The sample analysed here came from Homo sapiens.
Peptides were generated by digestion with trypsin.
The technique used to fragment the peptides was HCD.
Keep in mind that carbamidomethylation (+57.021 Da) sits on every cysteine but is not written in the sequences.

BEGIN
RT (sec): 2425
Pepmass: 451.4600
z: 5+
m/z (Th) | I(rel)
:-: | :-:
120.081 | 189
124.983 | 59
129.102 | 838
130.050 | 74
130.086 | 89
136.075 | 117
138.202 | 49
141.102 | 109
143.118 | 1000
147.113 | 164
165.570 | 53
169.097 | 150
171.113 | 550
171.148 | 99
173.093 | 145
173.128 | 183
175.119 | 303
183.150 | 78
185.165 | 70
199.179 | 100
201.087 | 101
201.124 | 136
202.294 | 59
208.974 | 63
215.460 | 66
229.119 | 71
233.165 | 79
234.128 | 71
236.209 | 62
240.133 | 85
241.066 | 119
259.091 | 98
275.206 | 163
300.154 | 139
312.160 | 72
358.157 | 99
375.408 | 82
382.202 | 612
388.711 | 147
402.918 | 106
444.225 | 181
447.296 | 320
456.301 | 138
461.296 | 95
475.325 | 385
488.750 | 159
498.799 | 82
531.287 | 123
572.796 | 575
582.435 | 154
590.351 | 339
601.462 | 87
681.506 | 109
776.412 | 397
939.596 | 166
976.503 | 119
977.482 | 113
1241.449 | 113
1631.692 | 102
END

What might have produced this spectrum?
1) AVEEVKKLLVPAAEGEDSLKK 0.99

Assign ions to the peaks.
143.118 [a2]; 129.102 [y1-H2O]; 382.202 [y11³⁺]; 572.796 [y11²⁺]; 171.113 [b2]; 776.412 [y7]; 475.325 [y4]; 590.351 [y5]; 173.128 [internal SL-CO]; 444.225 [y8-H2O²⁺]; 147.113 [y1]; 275.206 [y2]; 488.750 [y9²⁺]; 169.097 [internal PA]; 388.711 [y7²⁺]; 173.093 [internal AE-CO]; 300.154 [b3]; 201.124 [internal SL]; 976.503 [y9]; 141.102 [internal PA-CO]; 402.918 [b11³⁺]; 201.087 [internal AE]; 259.091 [internal EE]; 130.086 [y1-NH3]; 240.133 [internal PAA]; 229.119 [internal VE]

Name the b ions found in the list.
b2, b3 and b11.

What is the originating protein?
KH domain-containing RNA-binding protein QKI (QKI, Q96PU8), residues 171 to 191.